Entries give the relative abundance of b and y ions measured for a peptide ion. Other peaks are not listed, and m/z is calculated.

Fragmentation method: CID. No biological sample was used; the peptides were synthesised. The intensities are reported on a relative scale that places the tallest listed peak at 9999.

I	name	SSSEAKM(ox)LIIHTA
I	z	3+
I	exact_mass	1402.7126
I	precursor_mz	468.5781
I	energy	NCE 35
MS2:
[615.332, 9999] = y11^2
[441.246, 4460] = y4
[425.702, 1731] = b8^2
[571.816, 1307] = y10^2
[554.330, 1278] = y5
[507.294, 1213] = y9^2
[462.183, 1189] = b5
[482.244, 1137] = b9^2
[850.398, 887] = b8
[407.728, 845] = y7^2
[658.848, 810] = y12^2
[175.071, 745] = b2
[607.316, 645] = b11^2
[369.160, 560] = b7^2
[667.414, 502] = y6
[737.313, 336] = b7
[590.278, 327] = b6
[277.668, 285] = y5^2
[328.162, 264] = y3
[391.146, 244] = b4
[657.840, 186] = b12^2
[334.211, 173] = y6^2
[538.786, 114] = b10^2
[191.103, 89] = y2
[814.449, 79] = y7
[262.103, 78] = b3
[221.126, 47] = y4^2
[963.482, 42] = b9
[1076.566, 14] = b10
[471.776, 2] = y8^2

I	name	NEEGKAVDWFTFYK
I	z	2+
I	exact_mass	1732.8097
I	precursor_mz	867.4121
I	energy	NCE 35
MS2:
[891.440, 9999] = y6
[1176.532, 8832] = b10
[1176.572, 8832] = y9
[843.384, 6782] = b8
[1105.535, 4704] = y8
[1006.467, 4677] = y7
[558.252, 3298] = b5
[558.292, 3298] = y4
[745.869, 2367] = y12^2
[1361.689, 2064] = y11
[728.357, 1959] = b7
[705.361, 1644] = y5
[629.289, 1368] = b6
[681.348, 1341] = y11^2
[810.391, 1242] = y13^2
[1424.648, 1208] = b12
[794.359, 1177] = b13^2
[1490.731, 1084] = y12
[310.176, 1001] = y2
[373.135, 930] = b3
[1029.464, 921] = b9
[1304.667, 896] = y10
[457.245, 884] = y3
[639.293, 702] = b11^2
[430.157, 627] = b4
[652.837, 440] = y10^2
[1277.580, 428] = b11
[1587.711, 389] = b13
[503.737, 313] = y7^2
[588.770, 290] = b10^2
[588.790, 290] = y9^2
[515.235, 155] = b9^2
[244.093, 80] = b2
[553.271, 79] = y8^2
[422.196, 63] = b8^2

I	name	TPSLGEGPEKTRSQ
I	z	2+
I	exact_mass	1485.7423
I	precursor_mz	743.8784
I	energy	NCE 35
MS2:
[902.469, 9999] = y8
[644.828, 8891] = y12^2
[1088.533, 5649] = y10
[693.355, 4165] = y13^2
[845.448, 3691] = y7
[601.312, 2654] = y11^2
[619.352, 2556] = y5
[627.328, 2453] = b12^2
[491.257, 2193] = y4
[544.770, 2086] = y10^2
[1031.512, 1836] = y9
[585.288, 1422] = b6
[451.738, 1188] = y8^2
[1201.617, 1184] = y11
[1288.649, 1165] = y12
[670.844, 1074] = b13^2
[390.210, 826] = y3
[996.500, 798] = b10
[868.405, 731] = b9
[549.277, 523] = b11^2
[1253.648, 498] = b12
[642.309, 429] = b7
[399.224, 398] = b4
[516.259, 302] = y9^2
[456.245, 263] = b5
[286.140, 236] = b3
[1097.547, 202] = b11
[423.227, 180] = y7^2
[748.395, 158] = y6
[498.753, 77] = b10^2
[1340.680, 69] = b13
[234.108, 63] = y2
[1385.702, 21] = y13